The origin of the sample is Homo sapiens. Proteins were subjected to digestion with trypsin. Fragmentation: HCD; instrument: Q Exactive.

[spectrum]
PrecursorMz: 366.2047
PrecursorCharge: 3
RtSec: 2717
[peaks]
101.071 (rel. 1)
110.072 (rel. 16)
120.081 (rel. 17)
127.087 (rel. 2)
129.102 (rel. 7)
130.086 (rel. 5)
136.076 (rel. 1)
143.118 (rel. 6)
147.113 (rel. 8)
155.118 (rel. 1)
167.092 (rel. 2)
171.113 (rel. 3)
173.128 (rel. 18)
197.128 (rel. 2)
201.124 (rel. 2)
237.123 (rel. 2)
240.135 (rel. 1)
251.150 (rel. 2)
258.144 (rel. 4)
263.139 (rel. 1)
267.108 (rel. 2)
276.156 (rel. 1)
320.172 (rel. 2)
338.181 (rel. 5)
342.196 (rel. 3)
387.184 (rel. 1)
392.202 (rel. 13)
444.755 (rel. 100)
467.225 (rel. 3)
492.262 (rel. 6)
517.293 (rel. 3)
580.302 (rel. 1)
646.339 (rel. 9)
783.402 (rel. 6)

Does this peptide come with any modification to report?
No, none to report.

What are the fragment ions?
173.128 is a2 | 110.072 is H immonium | 392.202 is y6++ | 147.113 is y1 | 129.102 is y1-H2O | 492.262 is y8++ | 783.402 is y6 | 130.086 is y1-NH3 | 517.293 is y4 | 467.225 is internal SIEH | 201.124 is b2 | 580.302 is b5 | 101.071 is Q immonium

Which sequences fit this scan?
ISIEHQEIK (good, 90%) or ISIHEQEIK (speculative, 5%)
The peaks leave doubt about the order of one residue pair.

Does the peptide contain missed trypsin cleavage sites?
None were missed.

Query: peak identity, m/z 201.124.
Ion b2 is the peak at m/z 201.124: the first 2 residues (IS), charge 1+.

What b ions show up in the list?
b2 and b5.